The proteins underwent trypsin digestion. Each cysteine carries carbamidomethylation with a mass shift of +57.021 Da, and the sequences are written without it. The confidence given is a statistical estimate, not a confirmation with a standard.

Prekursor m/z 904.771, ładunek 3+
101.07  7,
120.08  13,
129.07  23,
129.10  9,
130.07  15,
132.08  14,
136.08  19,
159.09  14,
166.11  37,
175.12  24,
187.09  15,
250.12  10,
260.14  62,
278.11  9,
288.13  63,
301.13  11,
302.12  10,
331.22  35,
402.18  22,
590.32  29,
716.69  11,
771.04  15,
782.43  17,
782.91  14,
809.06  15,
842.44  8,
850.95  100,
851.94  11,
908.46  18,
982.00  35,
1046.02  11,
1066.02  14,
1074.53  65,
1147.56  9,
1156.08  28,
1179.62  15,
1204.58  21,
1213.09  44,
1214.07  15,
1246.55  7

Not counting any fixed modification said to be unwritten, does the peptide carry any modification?
None to report.

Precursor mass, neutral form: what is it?
With 1.00728 as the proton mass, (m/z − 1.00728) × 3 = 2711.291 Da.

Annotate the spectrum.
101.07 (imm Q), 120.08 (imm F), 136.08 (imm Y), 159.09 (imm W), 166.11 (y2 2+), 175.12 (y1), 250.12 (internal NY-CO), 260.14 (a2), 278.11 (internal NY), 288.13 (b2), 301.13 (internal WN), 331.22 (y2), 402.18 (b3), 590.32 (y9 2+), 771.04 (y19 3+), 782.43 (y13 2+), 809.06 (y20 3+), 842.44 (y14-NH3 2+), 850.95 (y14 2+), 908.46 (y15 2+), 982.00 (y16 2+), 1046.02 (y17 2+), 1066.02 (y18-NH3 2+), 1074.53 (y18 2+), 1147.56 (y19-NH3 2+), 1156.08 (y19 2+), 1179.62 (y9), 1204.58 (y20-NH3 2+), 1213.09 (y20 2+)

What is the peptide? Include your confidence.
TWNYGQFDHGVLDACLYILDRR (confident)